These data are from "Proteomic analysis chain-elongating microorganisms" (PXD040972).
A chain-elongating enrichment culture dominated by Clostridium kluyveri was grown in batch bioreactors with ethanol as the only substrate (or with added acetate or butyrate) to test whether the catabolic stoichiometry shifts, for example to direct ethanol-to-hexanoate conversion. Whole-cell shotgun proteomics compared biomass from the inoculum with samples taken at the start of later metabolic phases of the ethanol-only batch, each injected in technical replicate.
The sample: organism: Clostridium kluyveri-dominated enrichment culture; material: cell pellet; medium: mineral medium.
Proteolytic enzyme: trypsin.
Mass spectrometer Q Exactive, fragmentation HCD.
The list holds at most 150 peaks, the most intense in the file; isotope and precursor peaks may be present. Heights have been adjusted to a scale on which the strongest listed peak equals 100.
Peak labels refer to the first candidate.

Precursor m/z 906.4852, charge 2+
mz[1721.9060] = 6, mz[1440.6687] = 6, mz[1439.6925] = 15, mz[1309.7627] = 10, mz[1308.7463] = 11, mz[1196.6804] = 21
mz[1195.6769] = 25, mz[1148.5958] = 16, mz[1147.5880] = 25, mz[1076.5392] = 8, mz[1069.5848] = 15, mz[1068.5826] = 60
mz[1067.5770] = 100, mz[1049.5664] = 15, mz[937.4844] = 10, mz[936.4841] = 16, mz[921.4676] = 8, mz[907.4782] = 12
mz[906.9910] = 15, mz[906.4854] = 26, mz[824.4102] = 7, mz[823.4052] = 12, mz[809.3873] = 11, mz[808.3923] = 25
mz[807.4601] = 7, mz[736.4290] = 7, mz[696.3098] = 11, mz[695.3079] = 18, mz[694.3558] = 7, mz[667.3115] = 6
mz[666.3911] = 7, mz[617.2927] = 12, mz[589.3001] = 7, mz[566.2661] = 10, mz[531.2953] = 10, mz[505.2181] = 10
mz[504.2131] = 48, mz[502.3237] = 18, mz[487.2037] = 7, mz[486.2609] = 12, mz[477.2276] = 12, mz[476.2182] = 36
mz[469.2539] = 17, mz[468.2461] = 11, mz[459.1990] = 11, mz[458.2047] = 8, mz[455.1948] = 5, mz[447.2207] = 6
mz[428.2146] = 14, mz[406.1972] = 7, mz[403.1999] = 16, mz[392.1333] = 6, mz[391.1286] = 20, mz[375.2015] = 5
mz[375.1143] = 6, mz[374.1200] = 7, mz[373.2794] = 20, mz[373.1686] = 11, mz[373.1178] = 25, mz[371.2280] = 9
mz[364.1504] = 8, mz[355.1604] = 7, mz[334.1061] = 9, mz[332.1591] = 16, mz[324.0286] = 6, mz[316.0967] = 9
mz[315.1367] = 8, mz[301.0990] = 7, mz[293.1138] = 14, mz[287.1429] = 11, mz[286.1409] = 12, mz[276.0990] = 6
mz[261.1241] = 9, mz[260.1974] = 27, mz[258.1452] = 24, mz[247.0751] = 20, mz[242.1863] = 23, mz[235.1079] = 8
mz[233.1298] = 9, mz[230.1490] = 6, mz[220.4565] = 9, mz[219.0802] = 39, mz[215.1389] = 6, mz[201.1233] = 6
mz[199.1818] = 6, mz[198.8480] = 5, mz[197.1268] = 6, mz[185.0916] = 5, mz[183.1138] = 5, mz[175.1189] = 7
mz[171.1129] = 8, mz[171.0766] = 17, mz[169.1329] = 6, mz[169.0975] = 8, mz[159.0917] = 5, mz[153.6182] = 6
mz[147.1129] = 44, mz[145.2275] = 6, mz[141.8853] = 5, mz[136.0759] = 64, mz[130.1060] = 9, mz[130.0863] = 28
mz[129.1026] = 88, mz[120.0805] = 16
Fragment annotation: {"129.1026": "y1-H2O", "130.0863": "y1-NH3", "130.1060": "y1-H2O M+1", "136.0759": "imm(Y)", "147.1129": "y1", "171.1129": "GL internal", "219.0802": "a2", "233.1298": "PY-CO internal", "235.1079": "YA internal", "242.1863": "y2-H2O", "247.0751": "b2", "258.1452": "SGL internal", "260.1974": "y2", "261.1241": "PY internal", "276.0990": "MSG internal", "293.1138": "YE internal", "316.0967": "b3-H2O", "332.1591": "PYA internal", "334.1061": "b3", "364.1504": "AYE internal", "371.2280": "SGLL internal", "373.1178": "b4-H2O", "373.2794": "y3", "374.1200": "b4-H2O M+1", "391.1286": "b4", "392.1333": "b4 M+1", "403.1999": "PYAA internal", "406.1972": "YEL internal", "476.2182": "a5", "502.3237": "y4", "504.2131": "b5", "505.2181": "b5 M+1", "589.3001": "a6", "617.2927": "b6", "695.3079": "PYAAYE internal", "696.3098": "PYAAYE internal M+1", "736.4290": "y6", "807.4601": "y7", "906.4854": "precursor²⁺", "906.9910": "precursor²⁺ M+1", "1049.5664": "y9-H2O", "1067.5770": "y9", "1068.5826": "y9 M+1", "1069.5848": "y9 M+2", "1076.5392": "b10", "1147.5880": "b11", "1148.5958": "b11 M+1", "1195.6769": "y10", "1196.6804": "y10 M+1", "1308.7463": "y11", "1439.6925": "b13"}
Peptide: DMSGLLKPYAAYELIK (0.99)
PTMs: none
Precursor error: +1.1 ppm
Order taken from the database: D1-M2, P8-Y9